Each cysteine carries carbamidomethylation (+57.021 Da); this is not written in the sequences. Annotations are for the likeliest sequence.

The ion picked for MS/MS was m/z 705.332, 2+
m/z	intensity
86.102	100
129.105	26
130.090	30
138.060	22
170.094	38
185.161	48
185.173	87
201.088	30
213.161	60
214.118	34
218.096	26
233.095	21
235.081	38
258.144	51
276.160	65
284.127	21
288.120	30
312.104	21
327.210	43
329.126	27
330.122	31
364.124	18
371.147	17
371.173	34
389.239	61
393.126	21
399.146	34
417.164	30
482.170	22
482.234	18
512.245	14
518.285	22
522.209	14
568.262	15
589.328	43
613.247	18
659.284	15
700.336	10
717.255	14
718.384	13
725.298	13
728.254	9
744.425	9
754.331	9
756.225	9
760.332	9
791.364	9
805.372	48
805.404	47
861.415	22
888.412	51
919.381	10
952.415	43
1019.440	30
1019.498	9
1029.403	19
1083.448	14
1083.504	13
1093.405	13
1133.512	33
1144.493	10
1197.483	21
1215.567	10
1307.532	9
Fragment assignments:
ion	m/z
y(2)	276.160
y(3)	389.239
y(4)	518.285
y(5)	589.328
y(7)	805.404
y(8)	952.415
b(2)	213.161
b(3)	327.210
y(1)-H2O	129.105
y(2)-H2O	258.144
a(2)	185.161
int. SEA	288.120
int. NMM(ox)	393.126
int. SEAE	417.164
Shortlist:
1. IVNMM(ox)SEAEIEK, probability 0.60
2. IVNM(ox)MSEAEIEK, probability 0.35
The doubt is over which residue is modified.
Taxon: Helicobacter pylori
Observed mass: 1408.649 Da

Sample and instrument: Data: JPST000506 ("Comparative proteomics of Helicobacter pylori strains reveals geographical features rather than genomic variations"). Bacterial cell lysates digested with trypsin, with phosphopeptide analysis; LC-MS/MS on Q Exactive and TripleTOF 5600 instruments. Sample details: organism: Helicobacter pylori. For digestion, trypsin was used.